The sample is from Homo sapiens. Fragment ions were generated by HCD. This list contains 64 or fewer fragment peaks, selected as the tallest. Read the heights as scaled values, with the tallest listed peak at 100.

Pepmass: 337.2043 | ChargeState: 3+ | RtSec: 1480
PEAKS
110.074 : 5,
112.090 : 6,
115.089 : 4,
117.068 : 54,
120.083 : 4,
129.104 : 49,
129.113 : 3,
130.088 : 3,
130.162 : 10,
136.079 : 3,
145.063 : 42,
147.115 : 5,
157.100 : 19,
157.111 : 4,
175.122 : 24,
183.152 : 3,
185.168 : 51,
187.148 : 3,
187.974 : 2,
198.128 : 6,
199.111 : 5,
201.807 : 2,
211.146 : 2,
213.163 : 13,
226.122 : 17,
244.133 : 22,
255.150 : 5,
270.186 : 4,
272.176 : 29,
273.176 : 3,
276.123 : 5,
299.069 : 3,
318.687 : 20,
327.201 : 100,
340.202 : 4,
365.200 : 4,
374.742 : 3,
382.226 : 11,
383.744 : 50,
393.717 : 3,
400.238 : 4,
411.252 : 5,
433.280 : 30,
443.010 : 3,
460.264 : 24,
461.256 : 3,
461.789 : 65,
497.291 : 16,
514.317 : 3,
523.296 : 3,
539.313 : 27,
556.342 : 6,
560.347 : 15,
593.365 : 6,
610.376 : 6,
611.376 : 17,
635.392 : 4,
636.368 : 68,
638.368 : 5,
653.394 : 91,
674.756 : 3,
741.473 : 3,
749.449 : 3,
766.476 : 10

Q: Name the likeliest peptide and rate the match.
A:
#1 SGVLPQRPR - 0.99

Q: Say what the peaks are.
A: y5(2+) = 327.201 | y5 = 653.394 | y5-NH3 = 636.368 | y8(2+) = 461.789 | a2 = 117.068 | internal-VL-CO = 185.168 | y6(2+) = 383.744 | internal-GV-CO = 129.104 | b2 = 145.063 | y7(2+) = 433.280 | y2 = 272.176 | y4-NH3 = 539.313 | y1 = 175.122 | b3 = 244.133 | y5-NH3(2+) = 318.687 | internal-GV = 157.100 | b3-H2O = 226.122 | internal-VL = 213.163 | internal-PQR = 382.226 | y6 = 766.476 | y4 = 556.342 | R-NH3 immonium = 112.090 | y3-NH3 = 411.252 | y2-NH3 = 255.150 | y1-H2O = 157.111 | internal-GVL = 270.186 | y6-NH3 = 749.449 | internal-LP-CO = 183.152 | internal-LP = 211.146

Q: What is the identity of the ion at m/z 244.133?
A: The ion b3 gives the peak at m/z 244.133; it corresponds to the first 3 residues (SGV), charge 1+.

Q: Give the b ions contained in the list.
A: b2 and b3.

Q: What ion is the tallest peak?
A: That's y5(2+) at m/z 327.201, in other words the last 5 residues (PQRPR), charge 2+.

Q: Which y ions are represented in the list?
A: y1, y2, y4, y5, y6, y7 and y8.